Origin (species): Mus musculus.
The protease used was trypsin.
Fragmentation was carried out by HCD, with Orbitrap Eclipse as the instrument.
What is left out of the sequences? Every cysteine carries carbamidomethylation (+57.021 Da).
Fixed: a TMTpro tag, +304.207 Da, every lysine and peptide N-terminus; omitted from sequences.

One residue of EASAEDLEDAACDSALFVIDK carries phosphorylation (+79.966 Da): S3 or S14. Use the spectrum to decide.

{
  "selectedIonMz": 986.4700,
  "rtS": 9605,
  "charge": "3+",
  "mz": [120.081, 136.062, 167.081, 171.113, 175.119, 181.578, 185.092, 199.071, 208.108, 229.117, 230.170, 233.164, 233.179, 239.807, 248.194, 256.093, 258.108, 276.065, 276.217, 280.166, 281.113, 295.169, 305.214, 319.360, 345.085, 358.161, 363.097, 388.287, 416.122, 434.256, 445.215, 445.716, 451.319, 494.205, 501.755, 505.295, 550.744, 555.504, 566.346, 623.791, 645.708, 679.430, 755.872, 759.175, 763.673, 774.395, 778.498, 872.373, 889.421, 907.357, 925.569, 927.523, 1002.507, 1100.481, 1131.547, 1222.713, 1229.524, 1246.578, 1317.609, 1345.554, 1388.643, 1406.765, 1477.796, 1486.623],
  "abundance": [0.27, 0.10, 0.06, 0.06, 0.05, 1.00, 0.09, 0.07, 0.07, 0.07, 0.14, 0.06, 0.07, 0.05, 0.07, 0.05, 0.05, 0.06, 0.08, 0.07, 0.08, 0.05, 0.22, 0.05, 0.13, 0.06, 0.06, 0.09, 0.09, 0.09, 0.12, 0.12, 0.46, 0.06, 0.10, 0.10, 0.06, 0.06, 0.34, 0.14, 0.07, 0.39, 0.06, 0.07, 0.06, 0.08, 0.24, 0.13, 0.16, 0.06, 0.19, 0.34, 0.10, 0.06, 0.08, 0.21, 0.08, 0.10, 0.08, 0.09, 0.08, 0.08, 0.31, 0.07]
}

Take b5 at 872.373, b8 at 1229.524 and b11 at 1486.623: this evidence fits S3 and not S14. Site: S3. Peptide: EAS[Phospho]AEDLEDAACDSALFVIDK.

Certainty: 99%
Fragment annotation: F immonium at 120.081, internal DAA at 258.108, tag ion at 305.214, internal CDS-H2O at 345.085, internal EDL at 358.161, internal CDS at 363.097, b1 at 434.256, y1 at 451.319, b2 at 505.295, y2 at 566.346, y3 at 679.430, b5-H3PO4 at 774.395, y4 at 778.498, b5 at 872.373, b6-H3PO4 at 889.421, y5 at 925.569, b7-H3PO4 at 1002.507, b7 at 1100.481, b8-H3PO4 at 1131.547, b8 at 1229.524, b9-H3PO4 at 1246.578, b10-H3PO4 at 1317.609, b11-H3PO4 at 1388.643, b11 at 1486.623